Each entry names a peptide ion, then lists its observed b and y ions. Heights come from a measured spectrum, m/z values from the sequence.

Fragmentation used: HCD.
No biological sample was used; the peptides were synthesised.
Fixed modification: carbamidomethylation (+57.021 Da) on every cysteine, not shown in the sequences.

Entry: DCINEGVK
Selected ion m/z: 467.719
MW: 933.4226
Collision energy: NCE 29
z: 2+
Product m/z|I %|Ion
147.113|15|y_1
246.181|4|y_2
276.065|52|b_2
303.203|16|y_3
389.149|2|b_3
410.205|9|y_7++
432.245|11|y_4
503.192|1|b_4
546.288|72|y_5
632.234|1|b_5
659.372|100|y_6
819.403|2|y_7

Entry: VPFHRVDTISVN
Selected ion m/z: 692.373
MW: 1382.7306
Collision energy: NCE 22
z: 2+
Product m/z|I %|Ion
133.061|18|y_1
197.128|6|b_2
232.129|13|y_2
319.161|21|y_3
344.197|4|b_3
426.230|2|b_7++
432.245|4|y_4
476.754|7|b_8++
481.256|4|b_4
520.778|2|y_9++
533.293|37|y_5
533.296|37|b_9++
576.812|71|b_10++
594.312|9|y_10++
626.346|100|b_11++
637.357|4|b_5
642.838|42|y_11++
648.320|1|y_6
736.425|4|b_6
747.388|1|y_7
851.452|9|b_7
903.489|4|y_8
952.500|4|b_8
1040.548|5|y_9
1065.584|22|b_9
1152.616|8|b_10
1187.617|6|y_10
1251.684|6|b_11
1284.670|1|y_11

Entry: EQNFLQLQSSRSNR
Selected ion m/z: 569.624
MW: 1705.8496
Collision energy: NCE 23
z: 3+
Product m/z|I %|Ion
175.119|1|y_1
258.108|9|b_2
266.651|1|y_4++
310.167|2|y_5++
353.683|12|y_6++
372.151|2|b_3
376.194|1|y_3
417.712|16|y_7++
474.254|35|y_8++
519.220|1|b_4
538.284|74|y_9++
594.826|100|y_10++
632.304|1|b_5
668.360|23|y_11++
725.381|43|y_12++
789.411|1|y_13++